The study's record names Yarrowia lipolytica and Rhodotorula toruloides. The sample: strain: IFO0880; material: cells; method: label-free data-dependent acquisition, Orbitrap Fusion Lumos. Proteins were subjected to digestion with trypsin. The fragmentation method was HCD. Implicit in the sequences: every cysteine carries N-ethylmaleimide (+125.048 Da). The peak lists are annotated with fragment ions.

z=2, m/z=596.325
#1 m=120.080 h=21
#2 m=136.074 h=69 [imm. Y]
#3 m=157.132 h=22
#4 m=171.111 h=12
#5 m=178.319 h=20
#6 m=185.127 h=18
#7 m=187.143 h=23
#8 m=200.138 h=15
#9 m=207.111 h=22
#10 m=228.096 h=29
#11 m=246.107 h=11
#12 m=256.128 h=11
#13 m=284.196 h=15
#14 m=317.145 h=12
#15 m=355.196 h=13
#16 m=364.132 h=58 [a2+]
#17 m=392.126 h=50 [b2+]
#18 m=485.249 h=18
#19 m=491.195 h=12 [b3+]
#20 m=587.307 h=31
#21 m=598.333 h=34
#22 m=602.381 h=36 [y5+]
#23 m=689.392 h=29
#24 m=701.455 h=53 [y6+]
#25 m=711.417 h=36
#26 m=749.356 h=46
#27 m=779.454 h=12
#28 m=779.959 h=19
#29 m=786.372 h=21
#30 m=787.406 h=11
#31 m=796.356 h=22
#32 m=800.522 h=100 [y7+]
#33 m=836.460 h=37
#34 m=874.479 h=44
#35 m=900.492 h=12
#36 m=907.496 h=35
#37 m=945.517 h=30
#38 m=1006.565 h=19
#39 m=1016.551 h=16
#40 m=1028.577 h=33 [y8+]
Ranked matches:
1. YCVVLQTLK | high, 98%
Modifications: only the fixed ones | Molecular formula: C55H90N12O15S | Explained intensity: 37% | Cleavages seen: 4 of 8 | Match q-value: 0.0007 | Neutral mass: 1190.635 Da